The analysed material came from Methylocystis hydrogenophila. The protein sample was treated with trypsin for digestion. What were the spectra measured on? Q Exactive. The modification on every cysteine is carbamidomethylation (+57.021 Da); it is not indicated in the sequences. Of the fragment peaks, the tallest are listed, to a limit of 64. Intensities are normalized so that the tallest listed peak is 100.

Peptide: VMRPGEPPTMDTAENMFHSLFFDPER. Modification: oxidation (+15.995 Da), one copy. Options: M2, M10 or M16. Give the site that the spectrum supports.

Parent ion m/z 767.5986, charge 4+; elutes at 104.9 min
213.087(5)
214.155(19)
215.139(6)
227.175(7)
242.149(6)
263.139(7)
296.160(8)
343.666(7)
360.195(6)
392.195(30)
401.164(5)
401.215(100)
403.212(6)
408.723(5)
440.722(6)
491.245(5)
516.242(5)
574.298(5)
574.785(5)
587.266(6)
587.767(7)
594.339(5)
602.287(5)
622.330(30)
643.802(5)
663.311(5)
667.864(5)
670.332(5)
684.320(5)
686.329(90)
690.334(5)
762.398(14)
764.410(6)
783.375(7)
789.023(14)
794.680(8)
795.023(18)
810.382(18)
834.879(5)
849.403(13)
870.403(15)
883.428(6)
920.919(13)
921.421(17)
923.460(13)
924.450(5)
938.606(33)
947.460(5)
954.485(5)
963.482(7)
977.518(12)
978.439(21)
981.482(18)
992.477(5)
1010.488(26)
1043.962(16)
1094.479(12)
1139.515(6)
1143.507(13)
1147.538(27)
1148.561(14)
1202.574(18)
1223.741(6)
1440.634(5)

M2 accounts for b7++ at 392.195, b6 at 686.329 and b9 at 981.482, which M10 cannot do. b7++ at 392.195, b6 at 686.329 and y16++ at 978.439 can be explained by M2 but not by M16. The site is M2: VM(ox)RPGEPPTMDTAENMFHSLFFDPER.

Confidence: high, 99%
Marked peaks: 401.22 y3; 516.24 y4; 663.31 y5; 810.38 y6; 923.46 y7; 1010.49 y8; 834.88 y13++; 870.40 y14++; 920.92 y15++; 978.44 y16++; 1043.96 y17++; 1094.48 y18++; 794.68 y20+++; 403.21 b3; 686.33 b6; 343.67 b6++; 783.38 b7; 392.20 b7++; 440.72 b8++; 981.48 b9; 491.25 b9++; 992.48 y8-H2O; 622.33 b6-CH4SO; 963.48 b9-H2O; 213.09 int. DP; 296.16 int. PPT; 921.42 y15++ iso1